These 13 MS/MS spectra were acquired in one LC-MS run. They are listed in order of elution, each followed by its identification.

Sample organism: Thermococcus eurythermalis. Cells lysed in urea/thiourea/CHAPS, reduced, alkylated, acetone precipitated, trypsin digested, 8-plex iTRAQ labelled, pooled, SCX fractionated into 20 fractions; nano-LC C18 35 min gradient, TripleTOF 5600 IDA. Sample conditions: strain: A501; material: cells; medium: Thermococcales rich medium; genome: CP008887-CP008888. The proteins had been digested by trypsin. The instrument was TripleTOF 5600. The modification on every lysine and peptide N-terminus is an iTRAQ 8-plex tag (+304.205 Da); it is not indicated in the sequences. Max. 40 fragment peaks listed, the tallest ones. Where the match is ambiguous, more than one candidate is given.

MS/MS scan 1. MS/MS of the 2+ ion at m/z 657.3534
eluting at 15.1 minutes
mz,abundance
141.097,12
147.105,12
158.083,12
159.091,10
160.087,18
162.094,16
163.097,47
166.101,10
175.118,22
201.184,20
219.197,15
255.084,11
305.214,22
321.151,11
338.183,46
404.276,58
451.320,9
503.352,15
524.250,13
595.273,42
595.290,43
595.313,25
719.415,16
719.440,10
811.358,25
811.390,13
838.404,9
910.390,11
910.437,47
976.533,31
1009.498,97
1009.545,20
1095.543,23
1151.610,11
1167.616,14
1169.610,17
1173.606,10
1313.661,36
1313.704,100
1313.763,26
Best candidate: VVTDAGEYR [0.99]
Calculated mass: 1312.6930 Da
Explained intensity: 45%
Backbone bonds with an ion: 6 of 8
Fragment ions:
175.12 y1
305.21 cleaved tag
321.15 y2-NH3
338.18 y2
404.28 b1
503.35 b2
524.25 y4
595.29 y5
719.42 b4
811.36 y7
910.44 y8
976.53 b7
1313.70 precursor

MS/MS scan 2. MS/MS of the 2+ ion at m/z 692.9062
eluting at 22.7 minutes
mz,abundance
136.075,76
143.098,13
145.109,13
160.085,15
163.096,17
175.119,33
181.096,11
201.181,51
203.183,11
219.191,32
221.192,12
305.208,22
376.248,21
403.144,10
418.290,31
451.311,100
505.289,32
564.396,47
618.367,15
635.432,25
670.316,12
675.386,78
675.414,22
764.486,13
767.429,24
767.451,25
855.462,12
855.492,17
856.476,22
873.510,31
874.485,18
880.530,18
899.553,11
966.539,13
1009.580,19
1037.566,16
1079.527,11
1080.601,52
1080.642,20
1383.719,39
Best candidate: AELPIAPVDR [0.99]
Calculated mass: 1383.8029 Da
Explained intensity: 16%
Backbone bonds with an ion: 5 of 9
Fragment ions:
175.12 y1
376.25 b1
505.29 b2
618.37 b3
767.45 y7
880.53 y8
899.55 b6
1009.58 y9

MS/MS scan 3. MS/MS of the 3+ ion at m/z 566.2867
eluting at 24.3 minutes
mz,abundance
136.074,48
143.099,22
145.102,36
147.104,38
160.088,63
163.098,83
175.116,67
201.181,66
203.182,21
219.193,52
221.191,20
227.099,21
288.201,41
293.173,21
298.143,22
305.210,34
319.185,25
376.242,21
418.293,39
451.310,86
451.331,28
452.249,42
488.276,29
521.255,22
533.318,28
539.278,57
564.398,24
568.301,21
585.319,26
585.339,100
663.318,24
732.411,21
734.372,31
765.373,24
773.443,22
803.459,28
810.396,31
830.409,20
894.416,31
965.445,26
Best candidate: M[Oxidation]SPEEAFPAELR [0.99]
Calculated mass: 1695.8445 Da
Explained intensity: 35%
Backbone bonds with an ion: 9 of 11
Fragment ions:
175.12 y1
288.20 y2
293.17 y5^2
305.21 cleaved tag
452.25 b1
488.28 y4
539.28 b2
568.30 y5-NH3
585.34 y5
732.41 y6
765.37 b4
894.42 b5
965.45 b6

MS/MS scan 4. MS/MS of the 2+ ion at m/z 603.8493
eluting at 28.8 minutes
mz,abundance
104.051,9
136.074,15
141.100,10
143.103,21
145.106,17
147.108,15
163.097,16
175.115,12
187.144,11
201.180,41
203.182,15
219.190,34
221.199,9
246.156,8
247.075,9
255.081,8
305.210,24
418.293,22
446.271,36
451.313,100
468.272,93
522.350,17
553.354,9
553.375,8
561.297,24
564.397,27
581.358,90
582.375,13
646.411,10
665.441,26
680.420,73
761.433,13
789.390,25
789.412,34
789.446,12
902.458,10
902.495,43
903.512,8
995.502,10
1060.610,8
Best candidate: ILDDALSR [0.90]
Calculated mass: 1205.6923 Da
Explained intensity: 17%
Backbone bonds with an ion: 3 of 7
Fragment ions:
305.21 cleaved tag
418.29 b1
446.27 y4
561.30 y5
646.41 b3
761.43 b4
789.41 y7

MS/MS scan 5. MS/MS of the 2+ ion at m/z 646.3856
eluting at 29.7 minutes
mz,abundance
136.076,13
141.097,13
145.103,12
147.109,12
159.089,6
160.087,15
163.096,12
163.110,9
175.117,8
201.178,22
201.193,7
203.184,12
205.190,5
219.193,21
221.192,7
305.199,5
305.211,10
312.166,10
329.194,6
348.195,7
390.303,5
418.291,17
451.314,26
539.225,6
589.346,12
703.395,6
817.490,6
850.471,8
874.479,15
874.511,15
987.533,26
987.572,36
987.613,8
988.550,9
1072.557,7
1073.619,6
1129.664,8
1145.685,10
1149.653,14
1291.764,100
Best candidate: LGVEFIGPR [0.90]
Calculated mass: 1290.7603 Da
Explained intensity: 33%
Backbone bonds with an ion: 4 of 8
Fragment ions:
175.12 y1
305.21 cleaved tag
312.17 y3-NH3
329.19 y3
390.30 a1
418.29 b1
589.35 y5
874.48 y8
1291.76 precursor

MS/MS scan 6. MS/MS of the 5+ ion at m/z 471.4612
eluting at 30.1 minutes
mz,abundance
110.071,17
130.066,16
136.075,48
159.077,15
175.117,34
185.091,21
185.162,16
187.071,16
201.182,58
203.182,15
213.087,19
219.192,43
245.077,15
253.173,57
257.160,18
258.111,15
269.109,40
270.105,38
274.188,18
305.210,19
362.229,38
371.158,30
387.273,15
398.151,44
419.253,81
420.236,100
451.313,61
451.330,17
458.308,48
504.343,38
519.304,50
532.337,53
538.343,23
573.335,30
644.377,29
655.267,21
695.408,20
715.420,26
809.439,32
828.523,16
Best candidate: GGIYNPDGLPSADEVLK [0.90]
Calculated mass: 2352.2786 Da
Explained intensity: 34%
Backbone bonds with an ion: 6 of 16
Fragment ions:
136.08 imm(Y)
270.11 internal PDG
274.19 y2-NH3^2
305.21 cleaved tag
362.23 b1
419.25 b2
451.31 y1
504.34 a3
532.34 b3
695.41 b4
809.44 b5

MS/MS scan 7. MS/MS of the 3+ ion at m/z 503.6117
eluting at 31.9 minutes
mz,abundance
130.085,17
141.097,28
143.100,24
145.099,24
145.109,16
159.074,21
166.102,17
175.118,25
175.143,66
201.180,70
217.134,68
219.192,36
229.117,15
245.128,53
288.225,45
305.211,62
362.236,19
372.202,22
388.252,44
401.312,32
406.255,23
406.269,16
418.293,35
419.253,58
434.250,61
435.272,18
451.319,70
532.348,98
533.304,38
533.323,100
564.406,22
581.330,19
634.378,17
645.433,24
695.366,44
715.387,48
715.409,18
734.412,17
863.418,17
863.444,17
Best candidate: NIGDAGIEFLR [0.90]
Calculated mass: 1507.8301 Da
Explained intensity: 19%
Backbone bonds with an ion: 5 of 10
Fragment ions:
175.12 y1
305.21 cleaved tag
419.25 b1
435.27 y3
532.35 b2
734.41 y6

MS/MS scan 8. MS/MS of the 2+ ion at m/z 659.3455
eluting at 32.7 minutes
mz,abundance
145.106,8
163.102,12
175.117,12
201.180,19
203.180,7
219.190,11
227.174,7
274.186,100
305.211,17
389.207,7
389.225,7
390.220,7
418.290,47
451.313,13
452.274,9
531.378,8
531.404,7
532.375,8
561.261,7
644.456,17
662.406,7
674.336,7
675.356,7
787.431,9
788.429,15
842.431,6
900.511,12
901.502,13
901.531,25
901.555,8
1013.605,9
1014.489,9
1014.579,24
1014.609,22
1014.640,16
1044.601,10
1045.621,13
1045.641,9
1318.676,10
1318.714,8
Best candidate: FFNEFPGR [0.90]
Calculated mass: 1316.6820 Da
Explained intensity: 8%
Backbone bonds with an ion: 3 of 7
Fragment ions:
175.12 y1
305.21 cleaved tag
452.27 b1
842.43 b4

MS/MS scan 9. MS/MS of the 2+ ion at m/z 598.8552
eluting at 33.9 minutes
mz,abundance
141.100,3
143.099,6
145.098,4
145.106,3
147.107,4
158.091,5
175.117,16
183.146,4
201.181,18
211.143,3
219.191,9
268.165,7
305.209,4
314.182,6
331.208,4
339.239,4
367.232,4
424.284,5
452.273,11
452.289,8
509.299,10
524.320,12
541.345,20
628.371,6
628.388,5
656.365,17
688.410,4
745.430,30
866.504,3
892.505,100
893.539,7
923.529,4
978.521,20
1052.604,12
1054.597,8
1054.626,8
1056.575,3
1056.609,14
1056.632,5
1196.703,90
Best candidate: FGFPLGVR [0.99]
Calculated mass: 1195.7020 Da
Explained intensity: 51%
Backbone bonds with an ion: 6 of 7
Fragment ions:
158.09 y1-NH3
175.12 y1
268.17 internal PLG
305.21 cleaved tag
314.18 y3-NH3
331.21 y3
367.23 internal PLGV
424.28 a1
452.27 b1
509.30 b2
524.32 y5-NH3
541.35 y5
628.37 a3
656.37 b3
688.41 y6
745.43 y7
866.50 b5
923.53 b6
1196.70 precursor

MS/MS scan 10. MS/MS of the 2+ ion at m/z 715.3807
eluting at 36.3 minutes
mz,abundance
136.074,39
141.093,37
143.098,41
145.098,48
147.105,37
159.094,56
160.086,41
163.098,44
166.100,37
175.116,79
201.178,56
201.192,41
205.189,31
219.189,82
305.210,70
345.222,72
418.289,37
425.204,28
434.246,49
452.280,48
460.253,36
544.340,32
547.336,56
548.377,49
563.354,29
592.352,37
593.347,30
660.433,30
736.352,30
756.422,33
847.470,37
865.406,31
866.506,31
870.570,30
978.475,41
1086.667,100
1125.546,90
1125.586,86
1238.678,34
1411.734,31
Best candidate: FIEFEDAVR [0.99]
Calculated mass: 1428.7556 Da
Explained intensity: 22%
Backbone bonds with an ion: 6 of 8
Fragment ions:
175.12 y1
305.21 cleaved tag
345.22 y3
452.28 b1
460.25 y4
736.35 y6
865.41 y7
978.48 y8

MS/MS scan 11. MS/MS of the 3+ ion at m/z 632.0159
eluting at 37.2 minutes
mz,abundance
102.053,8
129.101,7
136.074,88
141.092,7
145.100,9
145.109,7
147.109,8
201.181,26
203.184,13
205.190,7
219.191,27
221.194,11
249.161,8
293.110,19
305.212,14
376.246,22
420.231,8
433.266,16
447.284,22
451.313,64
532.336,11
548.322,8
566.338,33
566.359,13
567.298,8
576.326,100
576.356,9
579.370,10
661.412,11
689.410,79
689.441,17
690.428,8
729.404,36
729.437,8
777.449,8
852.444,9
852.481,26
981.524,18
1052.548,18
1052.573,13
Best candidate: AAEIYEALYDK [0.99]
Calculated mass: 1893.0345 Da
Explained intensity: 67%
Backbone bonds with an ion: 10 of 10
Fragment ions:
102.05 imm(E)
136.07 imm(Y)
293.11 internal YE
305.21 cleaved tag
376.25 b1
447.28 b2
451.31 y1
566.34 y2
576.33 b3
661.41 a4
689.41 b4
729.40 y3
852.48 b5
981.52 b6
1052.55 b7

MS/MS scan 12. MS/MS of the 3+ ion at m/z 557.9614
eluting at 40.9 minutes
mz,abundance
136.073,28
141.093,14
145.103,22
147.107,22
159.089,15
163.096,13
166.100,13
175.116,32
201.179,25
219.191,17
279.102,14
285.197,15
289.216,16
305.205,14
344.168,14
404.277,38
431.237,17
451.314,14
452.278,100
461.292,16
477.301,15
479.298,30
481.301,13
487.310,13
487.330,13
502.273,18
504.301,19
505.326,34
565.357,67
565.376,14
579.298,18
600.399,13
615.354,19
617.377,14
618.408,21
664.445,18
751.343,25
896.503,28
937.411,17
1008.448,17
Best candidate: FIVADAGDAFWR [0.99]
Calculated mass: 1670.8723 Da
Explained intensity: 35%
Backbone bonds with an ion: 7 of 11
Fragment ions:
159.09 imm(W)
175.12 y1
344.17 y2-NH3
452.28 b1
565.36 b2
579.30 y4
751.34 y6
937.41 y8
1008.45 y9

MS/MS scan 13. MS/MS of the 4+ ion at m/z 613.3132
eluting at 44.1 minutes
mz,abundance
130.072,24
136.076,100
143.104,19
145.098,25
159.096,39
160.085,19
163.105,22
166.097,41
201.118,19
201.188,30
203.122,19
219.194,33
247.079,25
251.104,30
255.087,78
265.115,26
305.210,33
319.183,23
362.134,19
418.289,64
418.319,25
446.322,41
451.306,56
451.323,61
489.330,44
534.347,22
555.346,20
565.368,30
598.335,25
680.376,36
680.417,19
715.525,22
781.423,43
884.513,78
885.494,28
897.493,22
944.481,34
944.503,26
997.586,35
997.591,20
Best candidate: LFDTYVMDYTADIM[Oxidation]K [0.85]; or LFDTYVM[Oxidation]DYTADIMK [0.05]
Calculated mass: 2449.2370 Da
Explained intensity: 24%
Backbone bonds with an ion: 5 of 14
Fragment ions for the first candidate:
136.08 imm(Y)
305.21 cleaved tag
418.29 b1
451.32 y1
565.37 b2
897.49 y5
944.50 b5